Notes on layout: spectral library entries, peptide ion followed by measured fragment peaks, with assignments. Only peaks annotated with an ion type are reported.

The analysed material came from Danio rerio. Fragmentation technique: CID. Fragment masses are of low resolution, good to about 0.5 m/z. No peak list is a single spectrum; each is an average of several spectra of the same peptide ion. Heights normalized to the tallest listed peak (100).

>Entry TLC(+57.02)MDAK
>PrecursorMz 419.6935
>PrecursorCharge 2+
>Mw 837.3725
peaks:
187.00 = 50 (a2)
215.00 = 22 (b2)
218.00 = 14 (y2)
333.20 = 2 (y3)
375.20 = 3 (b3)
464.20 = 8 (y4)
465.20 = 3 (y4 iso1)
603.20 = 3 (b5-H2O)
607.20 = 2 (y5-NH3)
621.40 = 16 (b5)
622.40 = 5 (b5 iso1)
624.40 = 100 (y5)
Estimated confidence: confident

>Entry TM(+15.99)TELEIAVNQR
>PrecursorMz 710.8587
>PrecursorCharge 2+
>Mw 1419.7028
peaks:
417.20 = 100 (y3)
418.20 = 26 (y3 iso1)
479.20 = 21 (b4)
516.20 = 36 (y4)
587.40 = 88 (y5)
592.20 = 14 (b5)
700.40 = 56 (y6)
701.80 = 100 (parent-H2O++)
816.40 = 31 (b7-H2O)
829.40 = 42 (y7)
830.40 = 18 (y7 iso1)
834.40 = 18 (b7)
887.40 = 15 (b8-H2O)
905.40 = 22 (b8)
942.60 = 27 (y8)
943.40 = 16 (y8 iso1)
1004.60 = 33 (b9)
1005.40 = 18 (b9 iso1)
1172.80 = 28 (y10)
Estimated confidence: confident